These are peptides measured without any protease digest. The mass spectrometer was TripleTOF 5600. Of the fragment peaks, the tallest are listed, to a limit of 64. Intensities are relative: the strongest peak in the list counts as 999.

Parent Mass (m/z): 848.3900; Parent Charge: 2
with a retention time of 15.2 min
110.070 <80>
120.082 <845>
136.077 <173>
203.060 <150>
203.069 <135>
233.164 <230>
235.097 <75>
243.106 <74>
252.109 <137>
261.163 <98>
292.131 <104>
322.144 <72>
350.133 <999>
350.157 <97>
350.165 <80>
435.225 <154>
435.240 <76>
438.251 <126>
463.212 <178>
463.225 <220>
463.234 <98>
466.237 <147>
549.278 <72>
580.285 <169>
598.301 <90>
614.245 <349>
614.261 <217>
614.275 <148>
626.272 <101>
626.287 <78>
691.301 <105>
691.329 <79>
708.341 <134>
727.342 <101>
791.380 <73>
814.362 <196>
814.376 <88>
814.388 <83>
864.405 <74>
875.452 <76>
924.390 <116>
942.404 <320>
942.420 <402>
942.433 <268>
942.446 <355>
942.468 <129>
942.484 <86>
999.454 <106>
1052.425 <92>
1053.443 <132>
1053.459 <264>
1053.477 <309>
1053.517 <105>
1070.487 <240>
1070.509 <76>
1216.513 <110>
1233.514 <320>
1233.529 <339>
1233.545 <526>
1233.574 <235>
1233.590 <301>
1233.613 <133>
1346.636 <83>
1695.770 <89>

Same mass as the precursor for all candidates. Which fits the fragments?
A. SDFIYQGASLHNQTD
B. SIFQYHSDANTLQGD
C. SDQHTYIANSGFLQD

Answer: A
Matching the b and y ions to the spectrum gives 12 for A, 0 for B and 1 for C.

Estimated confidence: 99%
Fragment assignments: 235.097 y2; 614.245 y5; 727.342 y6; 814.362 y7; 942.433 y9; 1070.487 y10; 1233.545 y11; 1346.636 y12; 203.069 b2; 350.133 b3; 463.225 b4; 626.287 b5; 924.390 y9-H2O; 463.212 y9-NH3++; 1053.459 y10-NH3; 1216.513 y11-NH3; 864.405 b8-H2O; 322.144 a3; 435.225 a4; 1695.770 parent; 233.164 int FI-CO; 243.106 int NQ; 252.109 int HN; 261.163 int FI; 292.131 int YQ; 110.070 imm. H; 120.082 imm. F; 136.077 imm. Y